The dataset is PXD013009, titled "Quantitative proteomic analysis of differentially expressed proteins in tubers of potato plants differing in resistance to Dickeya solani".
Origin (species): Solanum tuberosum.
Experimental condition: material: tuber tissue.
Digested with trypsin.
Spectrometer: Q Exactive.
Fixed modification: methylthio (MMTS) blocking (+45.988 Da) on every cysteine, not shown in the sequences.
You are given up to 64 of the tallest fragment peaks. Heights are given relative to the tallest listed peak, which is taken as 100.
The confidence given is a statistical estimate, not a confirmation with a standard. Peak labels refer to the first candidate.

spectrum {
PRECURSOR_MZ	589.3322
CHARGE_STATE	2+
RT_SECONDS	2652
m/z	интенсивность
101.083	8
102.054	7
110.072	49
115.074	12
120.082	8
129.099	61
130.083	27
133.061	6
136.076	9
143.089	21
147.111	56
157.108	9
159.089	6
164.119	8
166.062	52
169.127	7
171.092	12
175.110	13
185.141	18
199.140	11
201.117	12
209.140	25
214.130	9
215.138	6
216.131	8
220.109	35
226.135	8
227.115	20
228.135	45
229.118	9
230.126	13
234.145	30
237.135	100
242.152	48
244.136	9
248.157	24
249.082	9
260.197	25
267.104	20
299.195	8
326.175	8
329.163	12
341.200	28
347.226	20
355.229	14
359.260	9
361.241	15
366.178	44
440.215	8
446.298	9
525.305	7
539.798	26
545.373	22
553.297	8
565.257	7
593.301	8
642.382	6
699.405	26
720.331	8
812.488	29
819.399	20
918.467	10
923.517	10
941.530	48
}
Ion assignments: y1 = 147.11 | y2 = 260.20 | y6 = 642.38 | y7 = 699.41 | y8 = 812.49 | y9 = 941.53 | y10++ = 539.80 | b2 = 237.14 | b3 = 366.18 | b6 = 593.30 | b8 = 819.40 | b9 = 918.47 | y7-H2O++ = 341.20 | y9-H2O = 923.52 | a2 = 209.14 | int. LGG = 228.14 | int. EV = 229.12 | E immonium = 102.05 | H immonium = 110.07
Proposed peptides:
  VHELGGPEVLK, 0.99
Mods: none
Calculated monoisotopic mass: 1176.6503 Da
Explained intensity: 45%
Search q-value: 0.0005
Precursor neutral mass: 1176.650 Da
Order not fixed by the main ion series: P7-E8